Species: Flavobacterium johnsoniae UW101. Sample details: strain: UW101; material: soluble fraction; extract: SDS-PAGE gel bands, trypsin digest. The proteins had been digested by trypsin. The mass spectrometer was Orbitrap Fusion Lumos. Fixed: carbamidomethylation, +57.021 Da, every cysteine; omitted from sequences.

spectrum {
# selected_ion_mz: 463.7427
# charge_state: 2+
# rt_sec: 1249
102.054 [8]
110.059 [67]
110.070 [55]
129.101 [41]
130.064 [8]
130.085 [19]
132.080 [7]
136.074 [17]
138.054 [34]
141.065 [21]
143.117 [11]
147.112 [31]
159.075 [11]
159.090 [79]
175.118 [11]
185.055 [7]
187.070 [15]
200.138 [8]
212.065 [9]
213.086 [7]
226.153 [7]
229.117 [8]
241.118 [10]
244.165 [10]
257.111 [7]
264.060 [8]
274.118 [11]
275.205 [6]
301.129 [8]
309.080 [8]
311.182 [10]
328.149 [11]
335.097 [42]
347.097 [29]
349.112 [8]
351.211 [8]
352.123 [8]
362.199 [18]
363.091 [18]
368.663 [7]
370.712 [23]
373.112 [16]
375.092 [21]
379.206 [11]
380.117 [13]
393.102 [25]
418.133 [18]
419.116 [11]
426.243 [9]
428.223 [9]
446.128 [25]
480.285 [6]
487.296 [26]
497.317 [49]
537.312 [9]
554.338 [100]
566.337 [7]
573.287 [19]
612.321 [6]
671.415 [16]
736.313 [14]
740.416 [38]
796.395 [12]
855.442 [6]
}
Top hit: ADWGPRPK - confident, 99%
Calculated mass: 925.4770 Da | Error: -6.6 ppm | Matched intensity: 41% | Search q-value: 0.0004 | Protein: Thioredoxin family protein (Fjoh_0571, A5FMG8) | Position in protein: 146-153 | Residues whose order the peaks leave open: P5-R6
Ion assignments: y1 = 147.112; y2 = 244.165; y4 = 497.317; y5 = 554.338; y6 = 740.416; y6^2+ = 370.712; y7 = 855.442; y7^2+ = 428.223; b2 = 187.070; y1-18 = 129.101; y1-17 = 130.085; y2-18 = 226.153; y4-17 = 480.285; y5-17 = 537.312; y6-17^2+ = 362.199; a2 = 159.075; internal-GPR = 311.182; internal-PRP = 351.211; imm(W) = 159.090